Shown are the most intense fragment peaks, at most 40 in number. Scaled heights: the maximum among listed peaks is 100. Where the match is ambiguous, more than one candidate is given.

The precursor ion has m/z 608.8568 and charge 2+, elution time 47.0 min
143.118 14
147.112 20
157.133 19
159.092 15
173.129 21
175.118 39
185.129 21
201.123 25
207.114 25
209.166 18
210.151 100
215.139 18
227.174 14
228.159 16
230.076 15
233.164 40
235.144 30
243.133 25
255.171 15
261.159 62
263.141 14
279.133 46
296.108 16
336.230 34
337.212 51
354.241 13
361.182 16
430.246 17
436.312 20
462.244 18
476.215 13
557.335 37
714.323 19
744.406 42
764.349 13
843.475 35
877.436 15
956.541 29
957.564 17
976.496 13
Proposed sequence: IFLVSNLSPAR
Assignment confidence: 0.99
Runners-up: none close
Mods: none
Formula: C56H93N15O15
Theoretical neutral mass: 1215.6976 Da
Mass error: +1.2 ppm
Backbone bonds with an ion: 5 of 10
Source protein: Interferon-inducible GTPase 5 (IRGC, Q6NXR0)
Organism: Homo sapiens
Residues the ladder does not order: I1-F2, S5-L7, S8-A10
Interpreted peaks: 175.118: y_1 | 233.164: a_2 | 261.159: b_2 | 430.246: y_4 | 744.406: y_7 | 843.475: y_8 | 956.541: y_9

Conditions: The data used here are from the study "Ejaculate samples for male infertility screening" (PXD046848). The biological material was derived from Homo sapiens. Enzyme: trypsin. The experiment used Q Exactive HF as its mass spectrometer.